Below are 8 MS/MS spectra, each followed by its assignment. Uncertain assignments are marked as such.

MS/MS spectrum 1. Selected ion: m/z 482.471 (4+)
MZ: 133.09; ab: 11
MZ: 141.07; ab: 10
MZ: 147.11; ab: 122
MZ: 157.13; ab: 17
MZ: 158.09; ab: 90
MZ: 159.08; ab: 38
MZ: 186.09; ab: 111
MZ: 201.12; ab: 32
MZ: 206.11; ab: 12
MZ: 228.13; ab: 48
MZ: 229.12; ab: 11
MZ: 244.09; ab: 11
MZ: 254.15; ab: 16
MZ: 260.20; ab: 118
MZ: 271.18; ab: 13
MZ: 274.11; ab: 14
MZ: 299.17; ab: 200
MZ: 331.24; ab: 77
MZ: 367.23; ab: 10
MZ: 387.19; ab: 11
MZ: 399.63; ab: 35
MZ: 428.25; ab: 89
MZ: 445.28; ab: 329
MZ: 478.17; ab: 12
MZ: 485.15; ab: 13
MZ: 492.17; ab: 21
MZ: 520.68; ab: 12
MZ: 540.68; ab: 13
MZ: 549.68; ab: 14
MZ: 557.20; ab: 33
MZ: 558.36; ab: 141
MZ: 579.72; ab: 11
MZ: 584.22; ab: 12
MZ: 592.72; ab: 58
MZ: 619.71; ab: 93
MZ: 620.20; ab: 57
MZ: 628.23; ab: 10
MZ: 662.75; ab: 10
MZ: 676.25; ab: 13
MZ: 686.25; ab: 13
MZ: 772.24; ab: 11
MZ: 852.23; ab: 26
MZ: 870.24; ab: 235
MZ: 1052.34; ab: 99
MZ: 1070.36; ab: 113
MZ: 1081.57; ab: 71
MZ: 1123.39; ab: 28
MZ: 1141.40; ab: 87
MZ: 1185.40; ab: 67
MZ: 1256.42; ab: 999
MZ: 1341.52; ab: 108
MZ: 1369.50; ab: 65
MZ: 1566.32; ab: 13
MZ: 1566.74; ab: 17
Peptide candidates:
  ASENAEDDISADLLNAIK with a calcium ion in place of two protons (+37.947 Da) (unlocalised)	0.90
Precursor neutral mass: 1925.855 Da
Identified fragments:
1256.42	b12
445.28	y4
870.24	b8
299.17	LNA internal
558.36	y5
147.11	y1
260.20	y2
1070.36	b10
186.09	NA internal
1341.52	a13
1052.34	b10-H2O
158.09	NA-CO internal
428.25	y4-NH3
1141.40	b11
331.24	y3
1369.50	b13
228.13	LN internal
159.08	b2
201.12	IS internal
1123.39	b11-H2O
852.23	b8-H2O
274.11	SAD internal
387.19	DISA internal
229.12	DI internal
141.07	b2-H2O

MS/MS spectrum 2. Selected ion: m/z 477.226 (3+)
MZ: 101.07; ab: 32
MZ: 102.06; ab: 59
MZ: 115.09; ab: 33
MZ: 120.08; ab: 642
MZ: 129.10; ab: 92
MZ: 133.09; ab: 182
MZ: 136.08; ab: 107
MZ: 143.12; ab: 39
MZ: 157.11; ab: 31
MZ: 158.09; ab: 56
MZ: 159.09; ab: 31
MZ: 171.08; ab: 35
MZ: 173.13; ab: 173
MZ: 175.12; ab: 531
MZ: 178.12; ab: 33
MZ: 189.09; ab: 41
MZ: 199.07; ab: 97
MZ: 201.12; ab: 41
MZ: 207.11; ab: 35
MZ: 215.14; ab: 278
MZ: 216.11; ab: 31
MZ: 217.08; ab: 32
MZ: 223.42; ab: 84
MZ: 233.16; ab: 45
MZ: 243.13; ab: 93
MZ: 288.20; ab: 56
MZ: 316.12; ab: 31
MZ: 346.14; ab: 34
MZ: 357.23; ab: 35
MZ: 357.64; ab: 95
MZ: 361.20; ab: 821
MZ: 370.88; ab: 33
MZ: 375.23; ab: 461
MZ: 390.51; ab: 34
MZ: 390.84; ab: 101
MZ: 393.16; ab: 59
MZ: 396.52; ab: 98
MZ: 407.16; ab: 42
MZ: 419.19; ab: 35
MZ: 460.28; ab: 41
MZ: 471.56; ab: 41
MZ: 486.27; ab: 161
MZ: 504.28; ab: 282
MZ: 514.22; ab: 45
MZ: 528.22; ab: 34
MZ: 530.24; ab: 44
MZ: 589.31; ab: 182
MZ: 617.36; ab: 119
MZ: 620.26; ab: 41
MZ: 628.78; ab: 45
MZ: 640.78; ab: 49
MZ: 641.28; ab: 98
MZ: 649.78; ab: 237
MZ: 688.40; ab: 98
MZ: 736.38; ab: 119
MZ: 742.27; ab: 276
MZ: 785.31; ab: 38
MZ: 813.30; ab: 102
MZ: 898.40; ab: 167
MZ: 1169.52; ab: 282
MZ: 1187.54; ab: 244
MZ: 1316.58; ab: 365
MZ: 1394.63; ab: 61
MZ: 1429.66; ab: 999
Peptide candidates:
  LEQFGEALESIR and a calcium ion in place of two protons (+37.947 Da), position not fixed by the fragments	0.90
Taxon: Verticillium dahliae | Precursor neutral mass: 1428.656 Da
Identified fragments:
1429.66	prec
120.08	imm F
175.12	y1
375.23	y3
1316.58	y11
1169.52	y10-H2O
504.28	y4
215.14	a2
742.27	b6
1187.54	y10
649.78	y11-H2O++
173.13	SI-CO internal
486.27	y4-H2O
617.36	y5
813.30	b7
688.40	y6
396.52	y10+++
199.07	ES-H2O internal
243.13	b2
102.06	imm E
158.09	y1-NH3
288.20	y2
530.24	y9++
201.12	SI internal
189.09	ES-CO internal
785.31	a7
357.23	y3-H2O
419.19	y7-H2O++
101.07	imm Q
217.08	ES internal
157.11	y1-H2O

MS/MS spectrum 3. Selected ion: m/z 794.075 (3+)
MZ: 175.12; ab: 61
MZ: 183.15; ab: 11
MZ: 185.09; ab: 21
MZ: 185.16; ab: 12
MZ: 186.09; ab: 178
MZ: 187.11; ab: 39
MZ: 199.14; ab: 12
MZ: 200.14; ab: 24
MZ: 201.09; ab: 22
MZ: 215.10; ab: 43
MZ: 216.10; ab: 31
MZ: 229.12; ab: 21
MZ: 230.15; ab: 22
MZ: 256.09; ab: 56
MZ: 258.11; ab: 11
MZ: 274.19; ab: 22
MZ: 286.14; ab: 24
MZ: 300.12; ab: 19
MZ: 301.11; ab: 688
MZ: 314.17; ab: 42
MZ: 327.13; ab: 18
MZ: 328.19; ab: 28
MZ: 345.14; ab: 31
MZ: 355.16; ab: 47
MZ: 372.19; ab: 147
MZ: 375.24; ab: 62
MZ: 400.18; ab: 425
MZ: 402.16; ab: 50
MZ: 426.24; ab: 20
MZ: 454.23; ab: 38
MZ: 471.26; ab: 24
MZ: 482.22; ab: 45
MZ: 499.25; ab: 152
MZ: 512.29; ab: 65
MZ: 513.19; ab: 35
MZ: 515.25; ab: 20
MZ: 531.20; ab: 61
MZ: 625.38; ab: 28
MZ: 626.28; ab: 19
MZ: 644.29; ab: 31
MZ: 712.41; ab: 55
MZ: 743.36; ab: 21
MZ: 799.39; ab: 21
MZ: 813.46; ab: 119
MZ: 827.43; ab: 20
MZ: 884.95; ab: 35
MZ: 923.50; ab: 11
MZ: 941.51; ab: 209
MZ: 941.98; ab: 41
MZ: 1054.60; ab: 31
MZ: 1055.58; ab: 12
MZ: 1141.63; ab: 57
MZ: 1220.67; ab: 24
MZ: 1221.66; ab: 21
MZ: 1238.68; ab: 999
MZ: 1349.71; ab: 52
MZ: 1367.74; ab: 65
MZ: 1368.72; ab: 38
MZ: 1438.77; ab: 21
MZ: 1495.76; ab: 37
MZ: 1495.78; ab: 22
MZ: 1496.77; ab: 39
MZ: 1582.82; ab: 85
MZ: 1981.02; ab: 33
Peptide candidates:
  [Carbamidomethyl]-GADVVIDASGAEPSIQTSLHTVR	0.75
Precursor neutral mass: 2379.203 Da
Identified fragments:
1238.68	y11
301.11	b3
400.18	b4
941.51	y8
186.09	b2
499.25	b5
372.19	a4
813.46	y7
1582.82	y15
512.29	y4
375.24	y3
175.12	y1
1141.63	y10
712.41	y6
1349.71	y12-H2O
355.16	GAEP internal
215.10	DV internal
314.17	DVV internal
187.11	DV-CO internal
884.95	y17++
1981.02	y19
1054.60	y9
345.14	SGAE internal
216.10	ASG internal
328.19	VID internal
625.38	y5
471.26	a5
1220.67	y11-H2O
286.14	ADV internal
274.19	y2
1495.78	y14
201.09	AE internal
1438.77	y13
1221.66	y11-NH3
185.09	PS internal
229.12	ID internal
827.43	y16++
199.14	VV internal
258.11	GAE internal
923.50	y8-H2O

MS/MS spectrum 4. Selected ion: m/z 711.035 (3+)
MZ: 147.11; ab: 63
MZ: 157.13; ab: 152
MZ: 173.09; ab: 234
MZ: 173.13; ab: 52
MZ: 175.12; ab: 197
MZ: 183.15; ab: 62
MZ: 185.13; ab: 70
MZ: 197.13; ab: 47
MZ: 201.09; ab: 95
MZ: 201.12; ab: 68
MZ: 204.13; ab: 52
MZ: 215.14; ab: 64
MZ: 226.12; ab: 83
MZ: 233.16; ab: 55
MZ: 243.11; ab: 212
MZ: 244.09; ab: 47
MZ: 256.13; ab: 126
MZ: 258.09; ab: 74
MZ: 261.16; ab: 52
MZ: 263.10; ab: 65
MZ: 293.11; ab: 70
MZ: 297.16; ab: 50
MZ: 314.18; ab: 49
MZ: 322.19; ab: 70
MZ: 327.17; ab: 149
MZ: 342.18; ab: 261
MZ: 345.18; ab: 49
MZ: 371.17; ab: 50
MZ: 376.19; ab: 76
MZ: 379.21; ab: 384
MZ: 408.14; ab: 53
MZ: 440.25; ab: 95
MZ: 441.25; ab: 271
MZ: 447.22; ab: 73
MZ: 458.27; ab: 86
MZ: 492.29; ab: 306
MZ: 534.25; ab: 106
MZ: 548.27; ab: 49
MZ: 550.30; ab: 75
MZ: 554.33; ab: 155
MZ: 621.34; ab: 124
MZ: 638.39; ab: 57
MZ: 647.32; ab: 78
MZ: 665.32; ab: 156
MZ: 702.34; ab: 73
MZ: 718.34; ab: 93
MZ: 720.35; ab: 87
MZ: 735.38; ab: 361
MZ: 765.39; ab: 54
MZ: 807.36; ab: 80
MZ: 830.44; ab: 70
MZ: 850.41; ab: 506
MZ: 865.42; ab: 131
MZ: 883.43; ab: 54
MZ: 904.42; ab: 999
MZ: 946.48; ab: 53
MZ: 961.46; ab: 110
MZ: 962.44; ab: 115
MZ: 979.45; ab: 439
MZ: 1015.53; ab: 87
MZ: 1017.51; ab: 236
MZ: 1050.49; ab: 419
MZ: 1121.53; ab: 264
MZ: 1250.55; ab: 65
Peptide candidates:
  [Carbamidomethyl]-ANVVIFEQGVLPC[Carbamidomethyl]ISNEGK	0.70
Precursor neutral mass: 2130.083 Da
Identified fragments:
904.42	y8
441.25	b4
342.18	b3
1017.51	y9
243.11	b2
554.33	b5
534.25	y5
1015.53	b9
807.36	y7
447.22	y4
830.44	b7
147.11	y1
204.13	y2
371.17	LPC[Carbamidomethyl] internal
314.18	a3

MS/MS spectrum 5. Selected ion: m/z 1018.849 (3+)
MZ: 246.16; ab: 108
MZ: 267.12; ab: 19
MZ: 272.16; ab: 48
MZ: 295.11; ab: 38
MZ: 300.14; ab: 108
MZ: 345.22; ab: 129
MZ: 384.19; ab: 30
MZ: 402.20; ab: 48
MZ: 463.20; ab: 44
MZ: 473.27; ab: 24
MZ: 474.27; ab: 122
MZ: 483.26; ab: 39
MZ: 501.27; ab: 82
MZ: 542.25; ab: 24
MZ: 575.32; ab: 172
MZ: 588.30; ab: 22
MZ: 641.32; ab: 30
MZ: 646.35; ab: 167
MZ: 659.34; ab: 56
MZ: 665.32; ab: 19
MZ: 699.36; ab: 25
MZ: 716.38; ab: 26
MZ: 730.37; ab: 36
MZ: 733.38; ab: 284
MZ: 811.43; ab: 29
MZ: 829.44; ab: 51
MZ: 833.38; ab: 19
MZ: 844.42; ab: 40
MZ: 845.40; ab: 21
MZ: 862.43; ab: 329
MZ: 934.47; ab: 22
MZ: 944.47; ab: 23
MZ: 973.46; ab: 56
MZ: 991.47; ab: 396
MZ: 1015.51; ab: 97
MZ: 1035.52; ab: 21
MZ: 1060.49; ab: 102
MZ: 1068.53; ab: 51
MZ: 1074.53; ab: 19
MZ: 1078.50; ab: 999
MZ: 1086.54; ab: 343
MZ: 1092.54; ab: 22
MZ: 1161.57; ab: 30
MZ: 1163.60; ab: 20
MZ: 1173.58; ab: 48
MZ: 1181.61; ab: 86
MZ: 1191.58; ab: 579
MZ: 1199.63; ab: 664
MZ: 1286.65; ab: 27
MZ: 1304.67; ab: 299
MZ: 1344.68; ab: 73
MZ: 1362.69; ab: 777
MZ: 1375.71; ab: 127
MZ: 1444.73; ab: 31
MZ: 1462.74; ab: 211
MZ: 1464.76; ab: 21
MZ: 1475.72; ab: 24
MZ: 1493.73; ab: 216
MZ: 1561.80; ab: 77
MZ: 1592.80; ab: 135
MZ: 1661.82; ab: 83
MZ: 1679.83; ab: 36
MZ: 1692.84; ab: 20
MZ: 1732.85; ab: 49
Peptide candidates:
  VTSGGVSAGIDAALYMVSALISEESATEVAR	0.99
Mods: none | Precursor neutral mass: 3053.525 Da
Identified fragments:
1078.50	y10
1362.69	b15
1199.63	b14
1191.58	y11
991.47	y9
1086.54	b13
862.43	y8
1304.67	y12
733.38	y7
1493.73	b16
1462.74	y14
575.32	y5
646.35	y6
1592.80	b17
345.22	y3
1375.71	y13
474.27	y4
246.16	y2
1060.49	y10-H2O
1015.51	b12
1181.61	b14-H2O
1661.82	b18-H2O
501.27	b6
1561.80	y15
1344.68	b15-H2O
659.34	b8
973.46	y9-H2O
829.44	b10
1068.53	b13-H2O
1732.85	b19-H2O
402.20	b5
272.16	SAL internal
1173.58	y11-H2O
844.42	y8-H2O
483.26	b6-H2O
295.11	YM internal
1679.83	b18
1444.73	y14-H2O
1161.57	y22-NH3++
641.32	b8-H2O
384.19	b5-H2O
811.43	b10-H2O
1286.65	y12-H2O
473.27	a6
1475.72	b16-H2O
944.47	b11
588.30	b7
845.40	y8-NH3
1692.84	y16
267.12	YM-CO internal

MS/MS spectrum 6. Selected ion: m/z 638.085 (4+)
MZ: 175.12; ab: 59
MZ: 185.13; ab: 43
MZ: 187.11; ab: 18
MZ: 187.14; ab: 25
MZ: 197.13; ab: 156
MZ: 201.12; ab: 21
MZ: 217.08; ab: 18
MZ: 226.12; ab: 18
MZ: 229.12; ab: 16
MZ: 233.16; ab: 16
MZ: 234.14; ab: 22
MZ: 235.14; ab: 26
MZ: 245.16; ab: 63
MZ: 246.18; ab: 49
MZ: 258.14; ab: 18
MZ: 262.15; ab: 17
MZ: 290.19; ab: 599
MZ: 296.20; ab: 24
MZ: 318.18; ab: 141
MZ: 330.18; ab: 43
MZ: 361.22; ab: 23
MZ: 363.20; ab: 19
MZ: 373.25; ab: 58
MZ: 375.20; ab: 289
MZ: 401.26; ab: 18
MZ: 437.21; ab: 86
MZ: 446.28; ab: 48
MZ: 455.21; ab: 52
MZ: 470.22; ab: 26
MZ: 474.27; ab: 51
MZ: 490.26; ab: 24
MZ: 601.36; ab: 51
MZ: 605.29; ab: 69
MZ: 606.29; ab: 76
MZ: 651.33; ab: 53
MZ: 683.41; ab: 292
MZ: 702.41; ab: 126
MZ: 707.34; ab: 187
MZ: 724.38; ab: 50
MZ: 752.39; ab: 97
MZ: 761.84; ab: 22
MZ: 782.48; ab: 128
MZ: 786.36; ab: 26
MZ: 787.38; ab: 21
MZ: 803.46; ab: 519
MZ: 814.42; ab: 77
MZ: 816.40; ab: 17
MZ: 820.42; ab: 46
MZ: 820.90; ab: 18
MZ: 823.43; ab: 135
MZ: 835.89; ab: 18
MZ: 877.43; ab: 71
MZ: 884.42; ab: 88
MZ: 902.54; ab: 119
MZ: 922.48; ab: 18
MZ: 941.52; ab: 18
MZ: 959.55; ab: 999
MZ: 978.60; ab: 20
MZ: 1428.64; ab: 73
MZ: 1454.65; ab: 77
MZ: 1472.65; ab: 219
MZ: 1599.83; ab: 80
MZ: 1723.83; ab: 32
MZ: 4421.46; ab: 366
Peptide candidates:
  KLAIAADVPVVPGTEGAVATFEEVK + a calcium ion in place of two protons (+37.947 Da) (site open)	0.40
Precursor neutral mass: 2548.311 Da
Identified fragments:
683.41	b7
1472.65	y14
823.43	y7
782.48	b8
752.39	y6
884.42	y17++
1454.65	y14-H2O
814.42	b17++
651.33	y5
246.18	y2
786.36	y15++
296.20	b3-NH3
978.60	b10
835.89	y16++
922.48	y8

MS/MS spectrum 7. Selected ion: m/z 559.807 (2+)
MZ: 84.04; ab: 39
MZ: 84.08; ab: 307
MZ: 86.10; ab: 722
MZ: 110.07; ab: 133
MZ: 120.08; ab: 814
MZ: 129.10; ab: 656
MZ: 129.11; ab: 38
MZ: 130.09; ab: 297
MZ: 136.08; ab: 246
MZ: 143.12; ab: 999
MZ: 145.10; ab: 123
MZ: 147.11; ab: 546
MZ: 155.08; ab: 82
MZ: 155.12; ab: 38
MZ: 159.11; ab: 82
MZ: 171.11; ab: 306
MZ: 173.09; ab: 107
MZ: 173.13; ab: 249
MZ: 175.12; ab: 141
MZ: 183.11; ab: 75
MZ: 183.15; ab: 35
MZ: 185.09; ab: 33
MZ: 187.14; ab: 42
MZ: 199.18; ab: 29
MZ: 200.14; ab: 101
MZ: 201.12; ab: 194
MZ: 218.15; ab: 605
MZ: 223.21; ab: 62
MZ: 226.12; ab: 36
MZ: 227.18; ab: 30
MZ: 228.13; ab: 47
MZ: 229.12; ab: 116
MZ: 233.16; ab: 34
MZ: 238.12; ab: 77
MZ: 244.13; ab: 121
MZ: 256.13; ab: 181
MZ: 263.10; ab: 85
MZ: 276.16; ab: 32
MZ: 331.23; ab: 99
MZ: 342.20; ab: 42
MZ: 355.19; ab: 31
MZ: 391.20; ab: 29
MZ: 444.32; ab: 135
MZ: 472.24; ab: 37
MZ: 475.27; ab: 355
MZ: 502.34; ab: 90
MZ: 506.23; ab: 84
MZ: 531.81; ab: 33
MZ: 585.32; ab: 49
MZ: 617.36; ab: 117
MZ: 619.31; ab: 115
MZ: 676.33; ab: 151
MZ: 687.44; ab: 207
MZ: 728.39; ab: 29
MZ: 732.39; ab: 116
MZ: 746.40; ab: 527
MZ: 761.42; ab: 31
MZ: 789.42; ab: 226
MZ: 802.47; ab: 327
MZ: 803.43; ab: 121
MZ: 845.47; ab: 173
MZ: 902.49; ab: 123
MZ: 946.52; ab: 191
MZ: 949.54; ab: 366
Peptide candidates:
  ATTVEDLITR	0.99
Mods: none | Taxon: Verticillium dahliae | Precursor neutral mass: 1117.599 Da
Identified fragments:
86.10	imm L/I
746.40	y6
946.52	y8
256.13	b3-H2O
845.47	y7
175.12	y1
145.10	a2
617.36	y5
173.09	b2
502.34	y4
155.08	b2-H2O
342.20	DLI internal
84.04	imm E-H2O
129.11	imm R
276.16	y2
355.19	b4-H2O
728.39	y6-H2O

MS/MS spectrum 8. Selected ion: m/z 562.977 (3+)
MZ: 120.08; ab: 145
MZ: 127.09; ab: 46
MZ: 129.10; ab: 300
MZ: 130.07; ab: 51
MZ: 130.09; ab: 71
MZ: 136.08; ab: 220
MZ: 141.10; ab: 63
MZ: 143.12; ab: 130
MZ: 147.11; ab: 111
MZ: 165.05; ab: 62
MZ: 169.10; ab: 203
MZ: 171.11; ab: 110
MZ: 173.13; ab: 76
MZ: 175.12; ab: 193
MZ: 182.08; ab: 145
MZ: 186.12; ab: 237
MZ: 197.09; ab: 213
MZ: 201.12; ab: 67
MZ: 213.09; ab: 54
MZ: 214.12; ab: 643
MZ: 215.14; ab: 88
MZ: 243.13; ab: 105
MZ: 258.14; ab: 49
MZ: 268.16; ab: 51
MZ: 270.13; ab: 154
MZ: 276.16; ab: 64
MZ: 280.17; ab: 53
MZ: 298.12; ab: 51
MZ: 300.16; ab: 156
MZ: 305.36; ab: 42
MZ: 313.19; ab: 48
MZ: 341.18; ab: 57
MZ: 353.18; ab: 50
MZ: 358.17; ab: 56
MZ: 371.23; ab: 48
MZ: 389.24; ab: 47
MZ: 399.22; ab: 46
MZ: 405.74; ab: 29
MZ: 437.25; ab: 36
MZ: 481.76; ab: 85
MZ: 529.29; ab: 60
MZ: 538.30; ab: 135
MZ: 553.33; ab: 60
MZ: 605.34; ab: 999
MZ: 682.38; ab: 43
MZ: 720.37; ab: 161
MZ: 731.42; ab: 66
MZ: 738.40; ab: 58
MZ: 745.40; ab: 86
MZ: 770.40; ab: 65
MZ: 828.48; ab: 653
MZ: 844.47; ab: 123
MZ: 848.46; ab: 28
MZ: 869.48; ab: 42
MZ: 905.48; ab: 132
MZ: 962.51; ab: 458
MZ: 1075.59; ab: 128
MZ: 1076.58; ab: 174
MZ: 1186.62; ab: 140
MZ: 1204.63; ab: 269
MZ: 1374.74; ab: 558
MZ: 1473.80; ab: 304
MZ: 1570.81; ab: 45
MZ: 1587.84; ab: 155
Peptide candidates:
  VNVGLELGGKDPAYVR	0.99
Mods: none | Precursor neutral mass: 1685.909 Da
Identified fragments:
605.34	y5
214.12	b2
1374.74	y13
962.51	y9
1473.80	y14
1204.63	y11
186.12	a2
136.08	imm Y
197.09	b2-NH3
169.10	PA internal
175.12	y1
720.37	y6
300.16	GLE internal
1587.84	y15
1186.62	y11-H2O
538.30	y10++
905.48	y8
143.12	GL-CO internal
1075.59	y10
171.11	GL internal
243.13	LE internal
215.14	LE-CO internal
481.76	y9++
141.10	PA-CO internal
529.29	y10-H2O++
341.18	KDP internal
358.17	GGKD internal
213.09	DP internal
353.18	b4-NH3
313.19	b3
399.22	VGLE internal
1570.81	y15-NH3
437.25	y3
848.46	y7

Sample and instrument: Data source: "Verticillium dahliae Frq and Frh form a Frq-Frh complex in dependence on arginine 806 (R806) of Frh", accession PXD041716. Species of origin: Verticillium dahliae JR2. The digestion used trypsin. Acquisition was done on Q Exactive HF. Multiply charged fragments may be listed at their singly charged m/z, since the data were charge-deconvoluted.